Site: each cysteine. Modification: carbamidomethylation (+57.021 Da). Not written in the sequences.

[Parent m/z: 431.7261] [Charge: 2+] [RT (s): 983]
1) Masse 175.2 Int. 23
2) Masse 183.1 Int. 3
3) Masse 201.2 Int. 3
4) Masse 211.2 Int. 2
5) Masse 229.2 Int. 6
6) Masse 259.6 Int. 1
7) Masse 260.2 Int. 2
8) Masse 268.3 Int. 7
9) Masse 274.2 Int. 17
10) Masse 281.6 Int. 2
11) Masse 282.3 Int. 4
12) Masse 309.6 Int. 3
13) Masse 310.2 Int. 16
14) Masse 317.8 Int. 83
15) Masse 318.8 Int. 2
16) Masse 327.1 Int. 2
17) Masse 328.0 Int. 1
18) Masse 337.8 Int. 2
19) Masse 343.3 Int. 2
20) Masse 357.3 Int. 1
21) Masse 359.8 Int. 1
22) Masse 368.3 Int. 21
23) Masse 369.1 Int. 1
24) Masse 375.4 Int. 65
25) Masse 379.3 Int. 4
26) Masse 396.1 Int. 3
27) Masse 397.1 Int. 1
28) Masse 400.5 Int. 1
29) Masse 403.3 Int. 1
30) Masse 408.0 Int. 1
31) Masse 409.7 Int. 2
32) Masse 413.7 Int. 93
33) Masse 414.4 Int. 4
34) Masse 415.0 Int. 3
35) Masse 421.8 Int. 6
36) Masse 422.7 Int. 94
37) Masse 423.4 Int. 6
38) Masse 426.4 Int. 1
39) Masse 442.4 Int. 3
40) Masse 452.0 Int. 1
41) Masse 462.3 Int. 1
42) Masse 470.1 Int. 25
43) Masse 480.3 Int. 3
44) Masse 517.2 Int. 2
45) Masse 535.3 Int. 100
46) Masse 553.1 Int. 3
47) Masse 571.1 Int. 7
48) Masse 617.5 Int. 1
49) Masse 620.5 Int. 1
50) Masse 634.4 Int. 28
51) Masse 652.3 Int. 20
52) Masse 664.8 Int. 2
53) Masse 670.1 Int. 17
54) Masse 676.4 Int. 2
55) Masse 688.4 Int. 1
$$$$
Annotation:
y1 +R	175.2
y2 +V	274.2
y3 +T	375.4
y4 +C	535.3
y4(2+)	268.3
y5 +V	634.4
y5(2+)	317.8
b2 +EV	229.2
b3-H2O	310.2
b4-H2O	470.1
a2	201.2
precursor-H2O(2+)	422.7
Proposed peptide: EVVCTVR
ID confidence: 0.75
Precursor neutral mass: 861.438 Da

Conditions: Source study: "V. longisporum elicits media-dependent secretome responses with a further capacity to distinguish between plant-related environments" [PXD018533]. This one is from Verticillium longisporum. Supernatant proteins precipitated with TCA/acetone, separated by 12% SDS-PAGE, lanes cut into ten slices, in-gel trypsin digestion; C18 PepMap nano-LC with LTQ Velos Pro MS/MS; Proteome Discoverer Sequest/Mascot search, spectral counting. Sample conditions: strain: Vl43; material: culture supernatant (exoproteome); medium: simulated xylem medium; time: 4 days in test medium after 4 days pre-culture. The digest was prepared with trypsin. MS/MS on LTQ Orbitrap Velos, fragmentation by CID. Expect fragment mass errors of up to 0.5 m/z.